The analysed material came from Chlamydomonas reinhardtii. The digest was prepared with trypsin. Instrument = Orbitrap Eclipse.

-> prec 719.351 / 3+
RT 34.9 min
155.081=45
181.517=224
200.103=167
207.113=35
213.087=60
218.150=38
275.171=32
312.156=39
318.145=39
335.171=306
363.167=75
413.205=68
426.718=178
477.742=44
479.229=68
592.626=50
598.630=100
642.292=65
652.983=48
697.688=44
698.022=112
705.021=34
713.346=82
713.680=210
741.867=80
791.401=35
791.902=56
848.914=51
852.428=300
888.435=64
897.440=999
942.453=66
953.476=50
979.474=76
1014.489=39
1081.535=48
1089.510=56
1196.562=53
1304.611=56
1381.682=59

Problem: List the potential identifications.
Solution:
- AGAYPDVTGKDGATPLYTC[+57.0215]AK	99%

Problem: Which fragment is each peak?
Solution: 218.150 -> y2; 479.229 -> y4; 642.292 -> y5; 852.428 -> y7; 426.718 -> y7²⁺; 953.476 -> y8; 1081.535 -> y10; 1196.562 -> y11; 1381.682 -> y13; 741.867 -> y14²⁺; 791.401 -> y15²⁺; 848.914 -> y16²⁺; 897.440 -> y17²⁺; 652.983 -> y18³⁺; 1014.489 -> y19²⁺; 200.103 -> b3; 363.167 -> b4; 1304.611 -> b14; 888.435 -> y17-H2O²⁺; 335.171 -> a4; 713.346 -> prec-H2O³⁺; 713.680 -> prec-NH3³⁺; 213.087 -> internal-PD; 312.156 -> internal-PDV; 413.205 -> internal-PDVT; 791.902 -> y15²⁺ M+1